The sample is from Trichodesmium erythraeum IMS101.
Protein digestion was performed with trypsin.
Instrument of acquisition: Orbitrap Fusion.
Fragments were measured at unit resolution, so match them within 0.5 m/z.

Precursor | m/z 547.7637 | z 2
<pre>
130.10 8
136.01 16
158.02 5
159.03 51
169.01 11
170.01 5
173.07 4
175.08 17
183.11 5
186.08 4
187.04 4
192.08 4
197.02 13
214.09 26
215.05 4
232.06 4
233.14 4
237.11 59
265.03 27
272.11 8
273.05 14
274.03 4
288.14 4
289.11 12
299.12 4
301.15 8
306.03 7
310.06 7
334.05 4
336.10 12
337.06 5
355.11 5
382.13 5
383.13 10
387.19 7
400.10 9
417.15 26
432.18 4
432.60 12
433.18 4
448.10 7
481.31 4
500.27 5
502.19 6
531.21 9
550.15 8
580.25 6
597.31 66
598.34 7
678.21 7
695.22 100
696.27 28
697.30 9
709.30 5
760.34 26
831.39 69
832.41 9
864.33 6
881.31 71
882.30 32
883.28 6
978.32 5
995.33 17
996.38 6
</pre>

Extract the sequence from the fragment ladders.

For the precursor at m/z 547.7637 in charge state 2+, the neutral mass is 1093.513 Da.

y-ion series, C-terminus onward, starting at 19.018 (water plus a proton):
y1 175.08: +156.06 = R
y2 289.11: +114.03 = N
y3 417.15: +128.04 = K/Q
y5 695.22: +278.07 = tentatively D + Y, or F + M, or M + M(+15.99), order unknown
y6 881.31: +186.09 = W
y7 995.33: +114.02 = N
Delta (MH+ - last y): 99.19 = V

b series, N-terminal residue first, counted from a proton (1.007):
b2 214.09: +213.08 = tentatively G + R, or N + V, order unknown
b3 400.10: +186.01 = W

Partial sequence: VNW<gap 278.07>(K/Q)NR.

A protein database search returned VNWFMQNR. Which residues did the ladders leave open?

- FM: calculated 278.109, observed 278.07
Whole peptide: calculated 1093.513 Da, measured 1093.513.

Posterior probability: 99%
Matched peaks: 175.08 (y1), 289.11 (y2), 417.15 (y3), 695.22 (y5), 881.31 (y6), 995.33 (y7), 214.09 (b2), 400.10 (b3), 158.02 (y1-NH3), 272.11 (y2-NH3), 531.21 (y4-NH3), 864.33 (y6-NH3), 978.32 (y7-NH3), 197.02 (b2-NH3), 382.13 (b3-H2O), 383.13 (b3-NH3), 186.08 (a2), 159.03 (Imm-W), 696.27 (y5 13C), 882.30 (y6 13C), 996.38 (y7 13C)